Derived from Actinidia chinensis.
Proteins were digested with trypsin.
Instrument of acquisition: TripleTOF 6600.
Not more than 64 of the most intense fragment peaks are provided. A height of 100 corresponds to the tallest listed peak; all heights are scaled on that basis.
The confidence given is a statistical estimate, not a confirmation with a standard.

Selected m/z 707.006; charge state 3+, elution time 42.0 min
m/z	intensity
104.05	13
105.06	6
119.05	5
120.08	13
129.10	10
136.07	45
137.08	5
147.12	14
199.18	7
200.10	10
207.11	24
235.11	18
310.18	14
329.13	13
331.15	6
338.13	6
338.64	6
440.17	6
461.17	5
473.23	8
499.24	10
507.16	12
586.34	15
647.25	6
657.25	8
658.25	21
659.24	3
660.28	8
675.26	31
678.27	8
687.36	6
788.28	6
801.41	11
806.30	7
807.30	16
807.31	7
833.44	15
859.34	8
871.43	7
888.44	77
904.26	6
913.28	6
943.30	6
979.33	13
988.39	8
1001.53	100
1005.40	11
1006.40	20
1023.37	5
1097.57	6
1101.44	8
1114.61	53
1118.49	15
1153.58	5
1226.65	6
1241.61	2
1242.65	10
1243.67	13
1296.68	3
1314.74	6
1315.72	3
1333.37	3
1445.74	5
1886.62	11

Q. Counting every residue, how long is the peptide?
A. Length: 18 residues.

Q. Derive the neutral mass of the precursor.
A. Neutral mass = 3 × (m/z − 1.00728) = 2117.996 Da.

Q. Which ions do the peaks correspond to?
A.
104.05  immonium M
129.10  y1-H2O
136.07  immonium Y
200.10  internal AQ
310.18  y2
329.13  b3-H2O
473.23  y3
507.16  b4
657.25  b6-H2O
675.26  b6
687.36  y5
788.28  b7-H2O
801.41  y6
806.30  b7
871.43  y7-NH3
888.44  y7
988.39  b9-NH3
1001.53  y8
1005.40  b9
1097.57  y9-NH3
1101.44  b10-NH3
1114.61  y9
1118.49  b10
1242.65  y10
1296.68  y11-NH3

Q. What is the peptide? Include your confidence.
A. QMSC(cam)PAMAQLLSNTLYYK (confidence 99%)

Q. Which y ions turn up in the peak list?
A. y2, y3, y5, y6, y7, y8, y9 and y10.

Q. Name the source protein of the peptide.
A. Proteasome subunit beta (CEY00_Acc16095, A0A2R6QPG3), residues 88 to 105 (not unique: other genes encoding it, 2).

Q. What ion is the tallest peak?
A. Ion: y8. m/z: 1001.53. Corresponds to the last 8 residues (LSNTLYYK), charge 1+.